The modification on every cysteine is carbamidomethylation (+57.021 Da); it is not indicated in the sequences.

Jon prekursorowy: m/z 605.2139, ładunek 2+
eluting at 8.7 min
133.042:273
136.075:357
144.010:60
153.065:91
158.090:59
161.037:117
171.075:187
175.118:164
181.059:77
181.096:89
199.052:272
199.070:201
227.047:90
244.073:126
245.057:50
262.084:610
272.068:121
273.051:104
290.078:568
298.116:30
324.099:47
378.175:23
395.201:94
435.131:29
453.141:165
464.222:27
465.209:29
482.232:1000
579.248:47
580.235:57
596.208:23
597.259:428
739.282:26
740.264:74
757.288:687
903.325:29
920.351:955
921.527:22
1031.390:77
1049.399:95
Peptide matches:
#1 CEYCDSGYR: 99%
Modified residues: only the fixed ones
Elemental formula: C48H68N14O19S2
Calculated monoisotopic mass: 1208.4227 Da
Precursor error: -7.8 ppm
Bonds covered: 7 of 8
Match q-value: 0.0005
Organism: Homo sapiens
Neutral mass: 1208.413 Da
Residues the ladder does not order: G7-Y8
Fragment assignments: 133.042 [a1], 136.075 [imm(Y)], 158.090 [y1-NH3], 175.118 [y1], 262.084 [a2], 272.068 [b2-H2O], 290.078 [b2], 324.099 [YC internal], 378.175 [y3-NH3], 395.201 [y3], 435.131 [b3-H2O], 453.141 [b3], 464.222 [y4-H2O], 465.209 [y4-NH3], 482.232 [y4], 579.248 [y5-H2O], 580.235 [y5-NH3], 596.208 [p-H2O^2], 597.259 [y5], 739.282 [y6-H2O], 740.264 [y6-NH3], 757.288 [y6], 903.325 [y7-NH3], 920.351 [y7], 1031.390 [y8-H2O], 1049.399 [y8]

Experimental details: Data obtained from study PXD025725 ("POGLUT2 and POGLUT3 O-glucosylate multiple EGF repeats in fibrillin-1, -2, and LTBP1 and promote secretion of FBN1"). In terms of species, the sample is from Homo sapiens. Conditions of this sample: strain: HEK293T; material: recombinant protein purified from conditioned medium; genotype: wild type; protein: LTBP1. For digestion, trypsin was used. Measured on Q Exactive (HCD).